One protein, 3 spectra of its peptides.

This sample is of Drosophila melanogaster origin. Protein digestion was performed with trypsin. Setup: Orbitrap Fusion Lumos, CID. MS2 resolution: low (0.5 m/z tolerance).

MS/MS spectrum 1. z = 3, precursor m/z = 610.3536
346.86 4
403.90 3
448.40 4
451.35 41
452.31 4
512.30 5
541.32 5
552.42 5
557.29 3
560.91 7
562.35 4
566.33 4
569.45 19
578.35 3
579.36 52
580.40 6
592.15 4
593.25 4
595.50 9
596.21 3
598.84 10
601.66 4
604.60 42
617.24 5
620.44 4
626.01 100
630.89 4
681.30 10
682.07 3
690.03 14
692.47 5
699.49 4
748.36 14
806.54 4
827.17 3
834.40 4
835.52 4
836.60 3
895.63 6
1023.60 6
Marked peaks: 346.86 -> y3 2+, 403.90 -> y4 2+, 448.40 -> b5 2+, 451.35 -> y1, 452.31 -> y1 isotope, 512.30 -> b6 2+, 541.32 -> y6 2+, 562.35 -> y2-NH3, 569.45 -> b7 2+, 579.36 -> y2, 580.40 -> y2 isotope, 604.60 -> precursor-H2O 3+, 620.44 -> b3, 626.01 -> b8 2+, 681.30 -> b9-H2O 2+ or b9-NH3 2+, 690.03 -> b9 2+, 692.47 -> y3, 748.36 -> b4, 806.54 -> y4, 895.63 -> b5, 1023.60 -> b6
Best hit: (tmtpro)-ESVQFQNLQK(tmtpro) [0.99]

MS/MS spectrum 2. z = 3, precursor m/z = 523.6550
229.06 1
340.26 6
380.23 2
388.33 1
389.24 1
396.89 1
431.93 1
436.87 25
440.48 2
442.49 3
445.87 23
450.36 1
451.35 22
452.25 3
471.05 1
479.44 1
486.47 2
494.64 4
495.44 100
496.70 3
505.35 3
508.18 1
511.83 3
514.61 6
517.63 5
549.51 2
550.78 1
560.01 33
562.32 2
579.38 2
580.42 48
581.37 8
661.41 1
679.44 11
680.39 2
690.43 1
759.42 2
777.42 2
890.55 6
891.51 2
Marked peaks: 340.26 -> y3 2+, 436.87 -> b7-H2O 2+, 445.87 -> b7 2+, 451.35 -> y1, 452.25 -> y1 isotope, 486.47 -> b8-H2O 2+, 495.44 -> b8 2+, 517.63 -> precursor-H2O 3+, 560.01 -> b9 2+, 562.32 -> y2-H2O, 580.42 -> y2, 581.37 -> y2 isotope, 679.44 -> y3, 680.39 -> y3 isotope, 690.43 -> b5, 759.42 -> b6-H2O, 777.42 -> b6, 890.55 -> b7, 891.51 -> b7 isotope
Best hit: (tmtpro)-GLGSASLVEK(tmtpro) [0.99]

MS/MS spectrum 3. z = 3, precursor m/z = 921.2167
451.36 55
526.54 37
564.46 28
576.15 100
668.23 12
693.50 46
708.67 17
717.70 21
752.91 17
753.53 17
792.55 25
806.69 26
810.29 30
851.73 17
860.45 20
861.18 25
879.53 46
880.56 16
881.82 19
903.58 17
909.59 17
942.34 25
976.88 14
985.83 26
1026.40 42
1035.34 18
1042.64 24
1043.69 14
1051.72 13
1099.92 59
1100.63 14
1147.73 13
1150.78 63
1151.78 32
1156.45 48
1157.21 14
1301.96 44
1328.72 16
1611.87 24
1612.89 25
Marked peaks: 451.36 -> y1, 526.54 -> b4 2+, 564.46 -> y2, 576.15 -> b5 2+, 668.23 -> b7 2+, 693.50 -> y3, 708.67 -> b8-H2O 2+, 717.70 -> b8 2+, 752.91 -> b9 2+, 792.55 -> y4, 806.69 -> y12 2+, 810.29 -> b10 2+, 851.73 -> b11-H2O 2+, 860.45 -> b11 2+, 879.53 -> y5, 880.56 -> y5 isotope, 942.34 -> b12 2+, 976.88 -> b13-H2O 2+, 985.83 -> b13 2+, 1026.40 -> b14-H2O 2+, 1035.34 -> b14 2+, 1042.64 -> y6, 1043.69 -> y6 isotope, 1051.72 -> b4, 1099.92 -> b15 2+, 1150.78 -> b5, 1151.78 -> b5 isotope, 1156.45 -> b16 2+, 1328.72 -> y9, 1611.87 -> y12, 1612.89 -> y12 isotope
Best hit: (tmtpro)-K(tmtpro)SQVVPSVANTYSVEIK(tmtpro) [0.99]

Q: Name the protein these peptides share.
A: Terribly reduced optic lobes, isoform BD (trol, A0ACD4DAU3).